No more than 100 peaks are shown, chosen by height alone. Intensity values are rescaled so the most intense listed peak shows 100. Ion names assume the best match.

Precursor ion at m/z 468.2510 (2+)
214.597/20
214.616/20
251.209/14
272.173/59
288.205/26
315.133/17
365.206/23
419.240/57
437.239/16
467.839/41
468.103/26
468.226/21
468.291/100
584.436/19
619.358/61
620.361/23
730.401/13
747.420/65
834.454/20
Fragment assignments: 272.173 -> y2 +PR, 419.240 -> y3 +F, 619.358 -> y4 +K[+72.0211], 747.420 -> y5 +Q, 834.454 -> y6 +S, 730.401 -> y5-NH3, 620.361 -> y4 isotope
Leading candidate: TSQK[+72.0211]FPR, 0.90
Molecular formula: C41H66N12O13
Monoisotopic mass: 934.4872 Da
Mass error: +0.2 ppm
Matched intensity: 47%
Bond coverage: 5 of 6
Precursor neutral mass: 934.487 Da

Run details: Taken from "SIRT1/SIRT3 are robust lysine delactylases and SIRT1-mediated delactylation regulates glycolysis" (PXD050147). In terms of species, the sample is from Homo sapiens. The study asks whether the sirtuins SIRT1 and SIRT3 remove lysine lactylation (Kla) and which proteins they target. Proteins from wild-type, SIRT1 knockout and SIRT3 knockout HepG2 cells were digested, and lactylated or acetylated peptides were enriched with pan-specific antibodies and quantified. Sample conditions: strain: HepG2; material: cells; health: hepatoblastoma; genotype: wild type; extract: lysine lactylation peptide enrichment (pan anti-Kla). Proteolytic enzyme: trypsin. Acquisition details: instrument Q Exactive HF, fragmentation HCD.